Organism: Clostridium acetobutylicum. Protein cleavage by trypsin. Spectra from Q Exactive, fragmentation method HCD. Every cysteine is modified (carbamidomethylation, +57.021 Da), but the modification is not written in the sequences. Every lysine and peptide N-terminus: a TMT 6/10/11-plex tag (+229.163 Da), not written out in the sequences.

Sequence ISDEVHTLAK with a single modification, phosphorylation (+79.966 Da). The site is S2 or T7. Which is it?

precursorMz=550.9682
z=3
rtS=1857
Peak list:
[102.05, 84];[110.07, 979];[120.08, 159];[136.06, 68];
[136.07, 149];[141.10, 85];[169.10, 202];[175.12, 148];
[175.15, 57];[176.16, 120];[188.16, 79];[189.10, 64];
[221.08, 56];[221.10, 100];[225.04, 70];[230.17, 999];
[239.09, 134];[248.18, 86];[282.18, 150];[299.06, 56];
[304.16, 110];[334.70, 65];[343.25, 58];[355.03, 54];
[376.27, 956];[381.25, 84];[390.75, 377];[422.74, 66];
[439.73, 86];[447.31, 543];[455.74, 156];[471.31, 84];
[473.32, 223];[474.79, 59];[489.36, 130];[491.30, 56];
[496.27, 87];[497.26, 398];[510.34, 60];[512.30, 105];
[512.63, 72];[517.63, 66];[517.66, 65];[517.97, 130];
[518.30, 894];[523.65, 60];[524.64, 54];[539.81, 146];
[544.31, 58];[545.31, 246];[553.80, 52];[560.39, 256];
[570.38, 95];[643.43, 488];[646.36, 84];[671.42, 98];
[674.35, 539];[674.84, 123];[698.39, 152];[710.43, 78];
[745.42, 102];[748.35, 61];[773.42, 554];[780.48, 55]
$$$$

It is on T7, making the peptide ISDEVHT(ph)LAK. It is T7, and not S2, that fits b3 at 545.31, b4 at 674.35 and b5 at 773.42.

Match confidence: 99%
Fragment matches: 102.05 imm E, 110.07 imm H, 230.17 whole tag, 343.25 b1, 376.27 y1, 390.75 y5-H3PO4++, 439.73 y5++, 447.31 y2, 455.74 b6++, 497.26 b7-H3PO4++, 518.30 precursor-H3PO4+++, 545.31 b3, 560.39 y3, 643.43 y4-H3PO4, 646.36 a4, 674.35 b4, 745.42 a5, 773.42 b5, 780.48 y5-H3PO4